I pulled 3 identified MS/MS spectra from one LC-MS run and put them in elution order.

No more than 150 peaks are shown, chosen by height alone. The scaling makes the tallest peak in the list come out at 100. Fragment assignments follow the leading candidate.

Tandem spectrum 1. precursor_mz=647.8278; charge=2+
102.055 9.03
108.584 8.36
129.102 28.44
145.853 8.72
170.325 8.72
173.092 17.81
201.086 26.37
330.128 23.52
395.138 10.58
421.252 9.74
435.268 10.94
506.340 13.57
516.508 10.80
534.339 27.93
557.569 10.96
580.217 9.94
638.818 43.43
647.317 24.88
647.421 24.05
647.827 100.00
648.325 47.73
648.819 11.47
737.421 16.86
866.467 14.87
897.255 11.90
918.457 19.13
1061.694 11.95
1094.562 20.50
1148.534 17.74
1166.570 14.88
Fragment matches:
* 866.467 = y7
* 1094.562 = y9
* 201.086 = b2
* 330.128 = b3
* 580.217 = b5
* 918.457 = b8
* 1148.534 = b10
* 129.102 = y1-18
* 173.092 = a2
* 638.818 = precursor-18^2
* 647.827 = precursor^2
* 102.055 = imm E
* 648.325 = precursor^2 M+1
Match: AEEVEPLKTEK, carrying a sodium ion in place of a proton (+21.982 Da) at an undetermined site
Confidence: fairly high, 90%
Species: Blautia producta; Measured neutral mass: 1293.641 Da

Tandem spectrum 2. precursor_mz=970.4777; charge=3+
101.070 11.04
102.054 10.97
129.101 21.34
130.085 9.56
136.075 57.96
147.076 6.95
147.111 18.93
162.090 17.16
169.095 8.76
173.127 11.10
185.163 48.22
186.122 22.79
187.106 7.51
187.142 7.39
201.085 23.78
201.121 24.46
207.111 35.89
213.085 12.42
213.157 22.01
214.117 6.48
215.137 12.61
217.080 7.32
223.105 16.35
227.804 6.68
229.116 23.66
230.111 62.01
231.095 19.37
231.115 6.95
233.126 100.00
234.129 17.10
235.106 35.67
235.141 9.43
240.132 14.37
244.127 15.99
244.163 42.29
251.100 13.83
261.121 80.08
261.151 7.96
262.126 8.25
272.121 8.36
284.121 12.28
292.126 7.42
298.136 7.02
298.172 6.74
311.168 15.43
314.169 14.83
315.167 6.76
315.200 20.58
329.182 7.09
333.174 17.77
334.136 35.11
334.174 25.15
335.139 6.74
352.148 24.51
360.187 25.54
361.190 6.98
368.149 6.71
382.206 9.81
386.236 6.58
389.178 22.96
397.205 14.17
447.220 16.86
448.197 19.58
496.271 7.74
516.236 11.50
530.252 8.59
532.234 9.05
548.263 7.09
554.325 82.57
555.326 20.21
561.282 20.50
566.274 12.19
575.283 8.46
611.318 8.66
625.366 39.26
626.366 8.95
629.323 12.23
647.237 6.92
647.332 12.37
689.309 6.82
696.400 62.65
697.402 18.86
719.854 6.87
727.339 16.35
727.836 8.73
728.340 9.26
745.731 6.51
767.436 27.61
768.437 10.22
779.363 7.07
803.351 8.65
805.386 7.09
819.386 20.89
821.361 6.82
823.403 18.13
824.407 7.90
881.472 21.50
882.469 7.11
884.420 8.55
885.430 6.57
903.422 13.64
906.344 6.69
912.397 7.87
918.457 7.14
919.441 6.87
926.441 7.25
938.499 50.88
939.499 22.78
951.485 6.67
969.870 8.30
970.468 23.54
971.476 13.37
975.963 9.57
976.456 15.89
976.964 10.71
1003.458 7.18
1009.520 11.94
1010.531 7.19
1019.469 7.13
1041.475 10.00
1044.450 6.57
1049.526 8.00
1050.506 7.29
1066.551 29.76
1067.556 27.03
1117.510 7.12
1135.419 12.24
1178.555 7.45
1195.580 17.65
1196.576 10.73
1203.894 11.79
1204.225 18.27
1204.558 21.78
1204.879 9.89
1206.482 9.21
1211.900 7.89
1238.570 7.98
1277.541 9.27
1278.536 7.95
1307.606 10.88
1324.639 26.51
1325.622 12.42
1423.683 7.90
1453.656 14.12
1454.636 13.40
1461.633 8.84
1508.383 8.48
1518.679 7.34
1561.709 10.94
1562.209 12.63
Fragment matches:
* 147.111 = y1
* 244.163 = y2
* 315.200 = y3
* 386.236 = y4
* 554.325 = y6
* 625.366 = y7
* 696.400 = y8
* 767.436 = y9
* 881.472 = y10
* 938.499 = y11
* 1009.520 = y12
* 1066.551 = y13
* 1195.580 = y14
* 1324.639 = y15
* 251.100 = b2
* 352.148 = b3
* 566.274 = b5
* 129.101 = y1-18
* 130.085 = y1-17
* 298.172 = y3-17
* 1049.526 = y13-17
* 1178.555 = y14-17
* 1307.606 = y15-17
* 334.136 = b3-18
* 447.220 = b4-18
* 548.263 = b5-18
* 647.332 = b6-18
* 819.386 = b8-18
* 918.457 = b9-18
* 919.441 = b9-17
* 223.105 = a2
* 214.117 = int AAA
* 240.132 = int AAP
* 272.121 = int VN[Deamidated]G
* 311.168 = int AAAP
* 334.174 = int VAY
* 102.054 = imm E
* 136.075 = imm Y
* 335.139 = b3-18 M+1
* 555.326 = y6 M+1
* 626.366 = y7 M+1
* 697.402 = y8 M+1
* 768.437 = y9 M+1
* 882.469 = y10 M+1
* 939.499 = y11 M+1
* 1010.531 = y12 M+1
* 1067.556 = y13 M+1
* 1196.576 = y14 M+1
Match: SYTITVN[Deamidated]GVAYDVTVEEGAGNAAAPAAAPK as its M+1 isotope
Confidence: fairly high, 90%
Backbone bonds with an ion: 17 of 29; Species: Blautia producta; Measured neutral mass: 2908.411 Da (M+1 peak); Residues the ladder does not order: S1-Y2, I4-T5, V6-V15, P25-A26

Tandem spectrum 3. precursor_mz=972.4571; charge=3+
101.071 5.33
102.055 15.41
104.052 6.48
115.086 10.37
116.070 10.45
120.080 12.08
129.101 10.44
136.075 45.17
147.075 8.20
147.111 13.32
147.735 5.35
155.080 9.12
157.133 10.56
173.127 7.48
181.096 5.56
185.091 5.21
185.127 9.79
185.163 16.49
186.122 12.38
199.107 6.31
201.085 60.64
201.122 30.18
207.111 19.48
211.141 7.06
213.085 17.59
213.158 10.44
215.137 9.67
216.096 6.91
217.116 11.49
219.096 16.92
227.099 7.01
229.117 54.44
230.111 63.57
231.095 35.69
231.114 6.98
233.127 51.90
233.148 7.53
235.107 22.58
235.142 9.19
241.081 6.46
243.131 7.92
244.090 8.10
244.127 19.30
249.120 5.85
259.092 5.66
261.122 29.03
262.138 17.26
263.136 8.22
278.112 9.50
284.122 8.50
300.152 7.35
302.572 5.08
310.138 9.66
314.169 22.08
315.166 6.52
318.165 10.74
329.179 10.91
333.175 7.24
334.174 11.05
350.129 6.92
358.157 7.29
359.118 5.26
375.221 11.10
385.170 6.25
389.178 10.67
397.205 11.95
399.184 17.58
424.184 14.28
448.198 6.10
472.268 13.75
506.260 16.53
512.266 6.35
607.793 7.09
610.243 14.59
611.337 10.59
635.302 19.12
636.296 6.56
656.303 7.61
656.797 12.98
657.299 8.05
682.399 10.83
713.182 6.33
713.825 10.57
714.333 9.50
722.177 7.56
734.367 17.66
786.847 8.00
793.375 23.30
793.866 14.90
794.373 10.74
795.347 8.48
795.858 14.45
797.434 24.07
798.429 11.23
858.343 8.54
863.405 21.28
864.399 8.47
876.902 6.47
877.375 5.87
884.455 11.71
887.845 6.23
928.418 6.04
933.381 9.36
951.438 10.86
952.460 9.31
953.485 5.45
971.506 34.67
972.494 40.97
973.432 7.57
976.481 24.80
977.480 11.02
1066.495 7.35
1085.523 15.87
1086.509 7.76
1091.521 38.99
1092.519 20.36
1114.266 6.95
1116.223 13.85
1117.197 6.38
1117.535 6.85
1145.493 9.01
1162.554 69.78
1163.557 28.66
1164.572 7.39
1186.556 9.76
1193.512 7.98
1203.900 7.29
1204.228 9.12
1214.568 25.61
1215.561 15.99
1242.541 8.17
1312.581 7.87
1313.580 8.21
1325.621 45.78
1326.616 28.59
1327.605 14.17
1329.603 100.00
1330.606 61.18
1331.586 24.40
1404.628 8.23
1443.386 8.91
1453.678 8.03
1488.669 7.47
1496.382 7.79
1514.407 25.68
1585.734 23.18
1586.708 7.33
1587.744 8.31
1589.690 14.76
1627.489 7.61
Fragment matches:
* 147.111 = y1
* 262.138 = y2
* 375.221 = y3
* 506.260 = y4
* 635.302 = y5
* 734.367 = y6
* 863.405 = y7
* 976.481 = y8
* 1091.521 = y9
* 1162.554 = y10
* 1325.621 = y11
* 1488.669 = y12
* 1585.734 = y13
* 793.375 = y13^2
* 185.127 = b2
* 472.268 = b4
* 682.399 = b6
* 797.434 = b7
* 884.455 = b8
* 1085.523 = b10
* 1214.568 = b11
* 607.793 = b11^2
* 1329.603 = b12
* 713.825 = b13^2
* 1589.690 = b14
* 795.347 = b14^2
* 876.902 = b15^2
* 129.101 = y1-18
* 244.127 = y2-18
* 953.485 = b9-18
* 1312.581 = b12-17
* 656.303 = b12-18^2
* 656.797 = b12-17^2
* 786.847 = b14-17^2
* 157.133 = a2
* 300.152 = int ADL
* 350.129 = int YAD
* 358.157 = int DLE
* 359.118 = int NED
* 424.184 = int PYY
* 610.243 = int PYYAD
* 102.055 = imm E
* 104.052 = imm M
* 136.075 = imm Y
* 657.299 = b12-17^2 M+1
* 714.333 = b13^2 M+1
* 977.480 = y8 M+1
* 1092.519 = y9 M+1
* 1163.557 = y10 M+1
* 1215.561 = b11 M+1
* 1313.580 = b12-17 M+1
* 1326.616 = y11 M+1
* 1330.606 = b12 M+1
Match: ALMRPIDSSNEDPYYADLEVEMLDK as its M+1 isotope
Confidence: high, 99%
Backbone bonds with an ion: 20 of 24; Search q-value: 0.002; Species: Blautia producta; Measured neutral mass: 2914.349 Da (M+1 peak); Residues the ladder does not order: A1-L2, M3-R4, P5-I6, S9-N10

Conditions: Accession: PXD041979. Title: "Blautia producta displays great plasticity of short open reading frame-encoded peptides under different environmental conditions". This sample is of Blautia producta ATCC 27340 = DSM 2950 origin. Conditions of this sample: strain: DSM 2950; genome: CP039126; material: cells; time: exponential phase; medium: YCFA; extract: low-molecular-weight fraction, basic depletion (ACN/TEAB). Protease used: trypsin. Fragment ions were generated by HCD.